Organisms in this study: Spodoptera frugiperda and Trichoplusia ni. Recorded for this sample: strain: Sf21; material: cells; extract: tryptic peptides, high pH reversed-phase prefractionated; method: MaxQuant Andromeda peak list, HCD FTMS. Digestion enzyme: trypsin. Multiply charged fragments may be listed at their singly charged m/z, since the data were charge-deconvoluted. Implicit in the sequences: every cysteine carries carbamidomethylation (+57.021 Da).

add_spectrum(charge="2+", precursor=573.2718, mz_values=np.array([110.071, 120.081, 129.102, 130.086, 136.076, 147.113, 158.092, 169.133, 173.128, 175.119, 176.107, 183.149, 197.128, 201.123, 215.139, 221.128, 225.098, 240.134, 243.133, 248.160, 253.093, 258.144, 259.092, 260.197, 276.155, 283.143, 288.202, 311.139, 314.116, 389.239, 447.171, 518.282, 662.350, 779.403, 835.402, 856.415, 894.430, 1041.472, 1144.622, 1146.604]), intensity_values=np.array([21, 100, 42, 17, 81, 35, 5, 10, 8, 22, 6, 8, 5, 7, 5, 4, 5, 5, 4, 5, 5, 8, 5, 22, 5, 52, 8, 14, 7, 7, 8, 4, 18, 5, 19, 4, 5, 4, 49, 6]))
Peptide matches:
1. FYSTEELEK 0.99
PTMs: none
Mass error: +0.2 ppm
Matched intensity: 62%
Cleavages seen: 5 of 8
Order not shown by the fragments: F1-Y2, S3-E5
Annotated peaks: 147.113 [y1]; 276.155 [y2]; 389.239 [y3]; 518.282 [y4]; 835.402 [y7]; 311.139 [b2]; 129.102 [y1-H2O]; 130.086 [y1-NH3]; 258.144 [y2-H2O]; 283.143 [a2]; 215.139 [int EL-CO]; 243.133 [int EL]; 259.092 [int EE]; 447.171 [int STEE]; 120.081 [immonium F]; 136.076 [immonium Y]